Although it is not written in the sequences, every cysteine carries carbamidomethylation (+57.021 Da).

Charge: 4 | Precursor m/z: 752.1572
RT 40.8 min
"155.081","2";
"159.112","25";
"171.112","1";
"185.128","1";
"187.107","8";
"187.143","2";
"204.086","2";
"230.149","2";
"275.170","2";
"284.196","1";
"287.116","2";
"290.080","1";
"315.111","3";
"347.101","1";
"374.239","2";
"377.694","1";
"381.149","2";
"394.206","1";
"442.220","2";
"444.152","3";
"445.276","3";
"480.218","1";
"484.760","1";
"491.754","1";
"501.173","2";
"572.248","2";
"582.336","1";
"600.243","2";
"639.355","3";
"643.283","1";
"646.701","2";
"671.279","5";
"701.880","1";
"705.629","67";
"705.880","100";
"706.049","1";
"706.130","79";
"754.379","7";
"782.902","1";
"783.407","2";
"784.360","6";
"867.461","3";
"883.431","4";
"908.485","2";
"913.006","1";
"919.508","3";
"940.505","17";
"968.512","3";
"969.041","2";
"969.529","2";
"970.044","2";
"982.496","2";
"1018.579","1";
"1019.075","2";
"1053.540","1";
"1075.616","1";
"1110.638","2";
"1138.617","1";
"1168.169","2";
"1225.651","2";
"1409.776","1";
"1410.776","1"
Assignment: SVPGCEGVALVVAQTKAISGLTIDGHAVGAK 99%
Modified residues: only the fixed ones | Molecular formula: C130H221N37O42S | Calculated monoisotopic mass: 3004.6016 Da | Precursor error: -0.6 ppm | Bonds covered: 16 of 30
Labelled peaks:
275.17 → y3
374.24 → y4
445.28 → y5
582.34 → y6
639.36 → y7
754.38 → y8
377.69 → y8++
867.46 → y9
968.51 → y10
484.76 → y10++
1138.62 → y12
1225.65 → y13
1409.78 → y15
919.51 → y19++
969.04 → y20++
1018.58 → y21++
1110.64 → y23++
940.51 → y29+++
705.63 → y29++++
187.11 → b2
159.11 → a2
284.20 → internal-VAL
315.11 → internal-PGC
347.10 → internal-GCE
381.15 → internal-DGHA
444.15 → internal-PGCE
501.17 → internal-PGCEG
600.24 → internal-PGCEGV
705.88 → y29++++ M+1
706.13 → y29++++ M+2
1019.08 → y21++ M+1
1410.78 → y15 M+1

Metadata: Proteolysis was carried out with trypsin. The spectra were recorded with HCD fragmentation.